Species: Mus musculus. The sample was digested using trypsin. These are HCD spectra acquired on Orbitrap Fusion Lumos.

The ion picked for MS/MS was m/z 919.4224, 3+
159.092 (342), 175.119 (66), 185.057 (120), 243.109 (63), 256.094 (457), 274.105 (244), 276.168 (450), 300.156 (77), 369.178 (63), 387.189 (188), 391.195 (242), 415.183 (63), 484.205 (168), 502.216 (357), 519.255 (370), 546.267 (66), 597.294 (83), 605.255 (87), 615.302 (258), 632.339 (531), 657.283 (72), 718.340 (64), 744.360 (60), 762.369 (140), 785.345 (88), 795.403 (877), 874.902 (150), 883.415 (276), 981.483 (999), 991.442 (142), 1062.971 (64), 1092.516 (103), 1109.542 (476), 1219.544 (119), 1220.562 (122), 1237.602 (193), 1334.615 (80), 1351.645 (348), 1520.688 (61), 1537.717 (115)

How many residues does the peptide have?
22 residues in total.

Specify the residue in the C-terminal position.
Arginine, i.e. R.

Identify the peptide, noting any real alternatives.
1. DSALDLFNDPMWNQQWYLQDTR (confidence 99%)

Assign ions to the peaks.
175.119 y1 | 276.168 y2 | 391.195 y3 | 519.255 y4 | 632.339 y5 | 795.403 y6 | 981.483 y7 | 1109.542 y8 | 1237.602 y9 | 1351.645 y10 | 1537.717 y11 | 883.415 y13^2 | 274.105 b3 | 387.189 b4 | 502.216 b5 | 615.302 b6 | 762.369 b7 | 991.442 b9 | 1219.544 b11 | 1092.516 y8-NH3 | 546.267 y8-H2O^2 | 1334.615 y10-NH3 | 1520.688 y11-NH3 | 874.902 y13-NH3^2 | 1062.971 y16-NH3^2 | 185.057 b2-H2O | 256.094 b3-H2O | 369.178 b4-H2O | 484.205 b5-H2O | 597.294 b6-H2O | 744.360 b7-H2O | 243.109 int. NQ | 300.156 int. ALD | 415.183 int. PMW | 657.283 int. PMWNQ | 785.345 int. PMWNQQ | 159.092 imm W

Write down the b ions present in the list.
b3, b4, b5, b6, b7, b9 and b11.